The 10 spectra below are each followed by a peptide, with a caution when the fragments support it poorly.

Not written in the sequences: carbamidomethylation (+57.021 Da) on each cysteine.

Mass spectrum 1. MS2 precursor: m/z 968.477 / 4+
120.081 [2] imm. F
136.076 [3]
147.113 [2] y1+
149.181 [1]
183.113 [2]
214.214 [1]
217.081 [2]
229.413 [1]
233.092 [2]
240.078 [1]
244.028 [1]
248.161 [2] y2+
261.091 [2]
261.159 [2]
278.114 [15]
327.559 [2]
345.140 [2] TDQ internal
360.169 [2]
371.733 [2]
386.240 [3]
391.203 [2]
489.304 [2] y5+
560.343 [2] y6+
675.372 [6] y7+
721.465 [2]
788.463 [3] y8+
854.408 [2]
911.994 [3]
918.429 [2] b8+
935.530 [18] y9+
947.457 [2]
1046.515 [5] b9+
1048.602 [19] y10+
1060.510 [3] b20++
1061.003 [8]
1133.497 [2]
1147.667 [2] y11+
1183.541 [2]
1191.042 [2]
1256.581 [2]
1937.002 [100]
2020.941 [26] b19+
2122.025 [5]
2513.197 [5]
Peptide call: M[Oxidation]LGVKDEEKPESTTATTGEVMETDQVIFLDAGALTK (90%)

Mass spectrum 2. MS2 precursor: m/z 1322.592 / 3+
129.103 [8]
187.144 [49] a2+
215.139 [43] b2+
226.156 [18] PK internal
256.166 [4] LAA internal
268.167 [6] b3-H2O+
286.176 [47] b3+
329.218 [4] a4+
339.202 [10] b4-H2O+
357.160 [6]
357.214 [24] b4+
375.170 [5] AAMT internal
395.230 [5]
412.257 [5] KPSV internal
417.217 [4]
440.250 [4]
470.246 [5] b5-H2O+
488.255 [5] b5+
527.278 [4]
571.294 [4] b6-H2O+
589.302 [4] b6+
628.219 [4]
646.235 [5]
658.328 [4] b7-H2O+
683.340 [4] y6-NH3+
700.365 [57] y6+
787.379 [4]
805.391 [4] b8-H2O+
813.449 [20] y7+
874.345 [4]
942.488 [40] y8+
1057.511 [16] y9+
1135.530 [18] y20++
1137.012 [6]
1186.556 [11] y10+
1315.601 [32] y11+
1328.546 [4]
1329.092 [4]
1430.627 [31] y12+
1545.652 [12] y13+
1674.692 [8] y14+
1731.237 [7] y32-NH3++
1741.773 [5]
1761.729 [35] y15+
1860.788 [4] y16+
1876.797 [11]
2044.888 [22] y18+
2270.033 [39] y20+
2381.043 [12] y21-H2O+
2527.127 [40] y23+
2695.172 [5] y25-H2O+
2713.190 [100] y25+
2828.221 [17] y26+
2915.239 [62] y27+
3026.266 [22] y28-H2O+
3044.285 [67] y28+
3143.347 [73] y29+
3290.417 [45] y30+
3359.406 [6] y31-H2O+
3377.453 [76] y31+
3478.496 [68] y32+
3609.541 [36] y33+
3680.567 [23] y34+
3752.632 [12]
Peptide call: TLAAMTSFVESDGEGAEPKPSVSEDDEEDELPARDEL (99%)

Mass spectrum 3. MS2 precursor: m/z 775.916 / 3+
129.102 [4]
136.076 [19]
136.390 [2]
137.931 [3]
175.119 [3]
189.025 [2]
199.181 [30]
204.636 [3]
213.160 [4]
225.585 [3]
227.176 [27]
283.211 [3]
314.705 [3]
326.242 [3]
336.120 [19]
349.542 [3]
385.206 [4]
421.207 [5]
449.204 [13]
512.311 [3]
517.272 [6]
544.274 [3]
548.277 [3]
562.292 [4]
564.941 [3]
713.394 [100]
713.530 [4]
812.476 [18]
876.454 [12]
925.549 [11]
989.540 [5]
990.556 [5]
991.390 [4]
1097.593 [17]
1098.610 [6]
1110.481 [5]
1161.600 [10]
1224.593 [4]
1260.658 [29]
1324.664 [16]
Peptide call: no confident match

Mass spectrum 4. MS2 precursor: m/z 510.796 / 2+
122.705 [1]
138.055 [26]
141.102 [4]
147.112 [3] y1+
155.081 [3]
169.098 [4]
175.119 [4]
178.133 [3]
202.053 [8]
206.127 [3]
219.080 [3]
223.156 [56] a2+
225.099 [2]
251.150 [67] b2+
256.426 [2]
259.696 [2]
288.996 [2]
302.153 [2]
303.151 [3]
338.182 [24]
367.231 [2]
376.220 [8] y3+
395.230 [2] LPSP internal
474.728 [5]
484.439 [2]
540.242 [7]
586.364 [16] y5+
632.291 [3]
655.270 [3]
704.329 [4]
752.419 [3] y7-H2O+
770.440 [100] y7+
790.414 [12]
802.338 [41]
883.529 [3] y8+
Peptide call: HLPSPITQK (65%)

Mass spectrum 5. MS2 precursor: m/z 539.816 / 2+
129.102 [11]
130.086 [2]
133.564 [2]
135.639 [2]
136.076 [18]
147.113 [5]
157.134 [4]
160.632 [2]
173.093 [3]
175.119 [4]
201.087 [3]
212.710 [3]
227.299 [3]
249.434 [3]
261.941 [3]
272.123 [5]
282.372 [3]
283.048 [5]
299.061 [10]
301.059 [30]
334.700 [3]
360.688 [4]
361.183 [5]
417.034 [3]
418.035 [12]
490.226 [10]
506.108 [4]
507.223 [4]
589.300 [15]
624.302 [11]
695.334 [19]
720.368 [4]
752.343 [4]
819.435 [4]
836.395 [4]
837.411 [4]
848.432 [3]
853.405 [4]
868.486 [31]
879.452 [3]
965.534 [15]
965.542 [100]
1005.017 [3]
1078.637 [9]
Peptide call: unassigned

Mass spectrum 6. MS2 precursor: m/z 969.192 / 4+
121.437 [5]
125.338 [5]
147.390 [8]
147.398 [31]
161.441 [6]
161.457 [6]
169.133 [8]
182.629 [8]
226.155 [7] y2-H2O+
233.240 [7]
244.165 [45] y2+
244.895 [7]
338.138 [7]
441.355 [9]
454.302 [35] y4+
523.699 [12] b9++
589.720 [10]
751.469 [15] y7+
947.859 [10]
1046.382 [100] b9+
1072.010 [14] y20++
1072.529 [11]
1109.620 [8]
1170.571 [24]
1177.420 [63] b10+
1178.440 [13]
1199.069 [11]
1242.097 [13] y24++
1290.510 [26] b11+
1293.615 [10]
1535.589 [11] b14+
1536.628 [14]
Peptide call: RPSEECGDDMLTSGPVGSETETDKADCPTPSLPLPK (90%)

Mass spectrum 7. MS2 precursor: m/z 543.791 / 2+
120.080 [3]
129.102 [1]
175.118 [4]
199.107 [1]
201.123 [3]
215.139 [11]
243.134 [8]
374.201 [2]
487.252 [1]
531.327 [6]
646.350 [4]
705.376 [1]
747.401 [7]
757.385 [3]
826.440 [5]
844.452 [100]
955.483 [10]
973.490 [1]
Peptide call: none found

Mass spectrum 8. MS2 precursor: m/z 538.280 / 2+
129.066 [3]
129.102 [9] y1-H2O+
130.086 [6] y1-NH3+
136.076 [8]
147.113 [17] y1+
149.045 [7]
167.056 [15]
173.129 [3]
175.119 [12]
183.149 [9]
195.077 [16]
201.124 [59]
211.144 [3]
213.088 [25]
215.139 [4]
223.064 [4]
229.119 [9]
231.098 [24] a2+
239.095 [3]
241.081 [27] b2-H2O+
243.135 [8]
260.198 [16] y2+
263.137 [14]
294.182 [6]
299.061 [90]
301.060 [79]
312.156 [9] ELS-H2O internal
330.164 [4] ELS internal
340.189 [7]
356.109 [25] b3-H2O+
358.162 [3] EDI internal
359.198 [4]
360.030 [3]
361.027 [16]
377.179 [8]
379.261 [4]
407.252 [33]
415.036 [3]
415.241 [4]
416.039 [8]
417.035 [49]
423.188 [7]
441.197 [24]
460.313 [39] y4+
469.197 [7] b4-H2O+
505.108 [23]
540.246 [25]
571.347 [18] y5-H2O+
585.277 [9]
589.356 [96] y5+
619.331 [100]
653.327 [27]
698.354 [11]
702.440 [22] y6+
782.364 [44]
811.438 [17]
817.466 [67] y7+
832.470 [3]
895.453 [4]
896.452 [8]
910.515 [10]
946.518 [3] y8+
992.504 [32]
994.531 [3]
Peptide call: EEDIELSLK (99%)

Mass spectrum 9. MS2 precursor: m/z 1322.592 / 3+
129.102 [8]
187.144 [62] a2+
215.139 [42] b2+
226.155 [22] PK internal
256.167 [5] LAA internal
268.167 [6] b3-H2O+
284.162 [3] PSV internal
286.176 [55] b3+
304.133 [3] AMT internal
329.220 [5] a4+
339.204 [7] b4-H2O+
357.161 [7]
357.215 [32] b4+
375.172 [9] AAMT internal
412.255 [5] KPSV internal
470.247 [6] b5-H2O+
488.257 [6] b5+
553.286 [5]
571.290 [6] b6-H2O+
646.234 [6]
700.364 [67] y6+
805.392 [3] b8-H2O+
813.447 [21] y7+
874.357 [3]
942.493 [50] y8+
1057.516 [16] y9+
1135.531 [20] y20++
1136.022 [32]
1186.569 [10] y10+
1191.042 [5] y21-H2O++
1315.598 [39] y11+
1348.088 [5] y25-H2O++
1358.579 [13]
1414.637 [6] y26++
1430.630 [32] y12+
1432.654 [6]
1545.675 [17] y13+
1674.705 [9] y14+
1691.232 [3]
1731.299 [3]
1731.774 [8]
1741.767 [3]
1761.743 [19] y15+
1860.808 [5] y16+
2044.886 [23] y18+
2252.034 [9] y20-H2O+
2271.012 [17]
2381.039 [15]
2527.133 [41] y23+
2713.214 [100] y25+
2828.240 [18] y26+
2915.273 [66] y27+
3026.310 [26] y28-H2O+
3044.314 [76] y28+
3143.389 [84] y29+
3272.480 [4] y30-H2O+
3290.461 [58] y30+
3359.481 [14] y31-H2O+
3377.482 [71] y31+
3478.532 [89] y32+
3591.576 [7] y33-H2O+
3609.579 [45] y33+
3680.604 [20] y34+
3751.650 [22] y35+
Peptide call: TLAAMTSFVESDGEGAEPKPSVSEDDEEDELPARDEL (99%)

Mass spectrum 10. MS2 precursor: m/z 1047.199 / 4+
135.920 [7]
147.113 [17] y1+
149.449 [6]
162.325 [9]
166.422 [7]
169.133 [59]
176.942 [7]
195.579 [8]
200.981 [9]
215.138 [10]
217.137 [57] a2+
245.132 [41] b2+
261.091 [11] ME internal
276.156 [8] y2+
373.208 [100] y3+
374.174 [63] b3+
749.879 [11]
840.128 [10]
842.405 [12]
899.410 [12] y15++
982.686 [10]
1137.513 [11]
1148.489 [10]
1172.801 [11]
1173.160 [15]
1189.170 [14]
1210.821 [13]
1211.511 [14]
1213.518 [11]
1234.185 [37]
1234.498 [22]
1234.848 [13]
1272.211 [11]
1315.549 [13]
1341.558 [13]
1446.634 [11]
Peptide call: LMELANAESQHADM[Oxidation]DQDKDDDDADYYRQEVGVEPEK (60%)

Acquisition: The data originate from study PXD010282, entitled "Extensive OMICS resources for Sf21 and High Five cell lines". Species listed for the study: Spodoptera frugiperda and Trichoplusia ni. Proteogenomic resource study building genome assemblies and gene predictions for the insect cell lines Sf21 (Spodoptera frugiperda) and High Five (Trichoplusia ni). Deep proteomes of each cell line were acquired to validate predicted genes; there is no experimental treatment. The digesting enzyme was trypsin. Fragments with a clear isotope pattern were recalculated as singly charged ions.